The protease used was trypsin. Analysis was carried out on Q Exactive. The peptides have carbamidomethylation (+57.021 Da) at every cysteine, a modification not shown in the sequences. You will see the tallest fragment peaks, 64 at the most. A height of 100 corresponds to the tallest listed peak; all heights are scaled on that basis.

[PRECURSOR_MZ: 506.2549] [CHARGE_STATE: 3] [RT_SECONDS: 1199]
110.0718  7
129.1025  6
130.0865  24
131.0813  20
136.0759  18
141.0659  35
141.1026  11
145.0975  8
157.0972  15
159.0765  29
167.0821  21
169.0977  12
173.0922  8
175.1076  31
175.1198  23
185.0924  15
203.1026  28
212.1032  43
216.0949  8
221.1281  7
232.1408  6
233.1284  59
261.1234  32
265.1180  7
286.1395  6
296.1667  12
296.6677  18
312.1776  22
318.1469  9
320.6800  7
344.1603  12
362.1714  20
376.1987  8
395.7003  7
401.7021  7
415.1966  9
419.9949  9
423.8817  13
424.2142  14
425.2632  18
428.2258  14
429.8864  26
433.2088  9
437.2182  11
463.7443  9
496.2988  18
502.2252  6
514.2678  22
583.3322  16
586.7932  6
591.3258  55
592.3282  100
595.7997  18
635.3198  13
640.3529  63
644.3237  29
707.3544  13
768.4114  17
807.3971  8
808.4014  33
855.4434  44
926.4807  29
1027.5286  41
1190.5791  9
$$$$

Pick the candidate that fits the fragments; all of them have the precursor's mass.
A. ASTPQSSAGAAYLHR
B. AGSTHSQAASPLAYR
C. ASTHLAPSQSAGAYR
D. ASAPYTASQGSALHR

Best fit: D
Count of matched b and y ions: 4 for A, 2 for B, 2 for C and 17 for D.

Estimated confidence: 99%
Marked peaks:
110.07,imm H
131.08,a2
136.08,imm Y
141.07,b2-H2O
141.10,internal-AP-CO
145.10,internal-TA-CO
159.08,b2
169.10,internal-AP
173.09,internal-TA
175.12,y1
212.10,b3-H2O
233.13,internal-PY-CO
261.12,internal-PY
265.12,internal-YT
312.18,y2
320.68,y6++
344.16,internal-PYT-H2O
362.17,internal-PYT
376.20,y7-NH3++
425.26,y3
428.23,y8++
429.89,y12+++
433.21,internal-APYT
463.74,y9++
496.30,y4
514.27,y10++
583.33,y5
586.79,y11-H2O++
595.80,y11++
635.32,y12-H2O++
640.35,y6
644.32,y12++
768.41,y7
855.44,y8
926.48,y9
1027.53,y10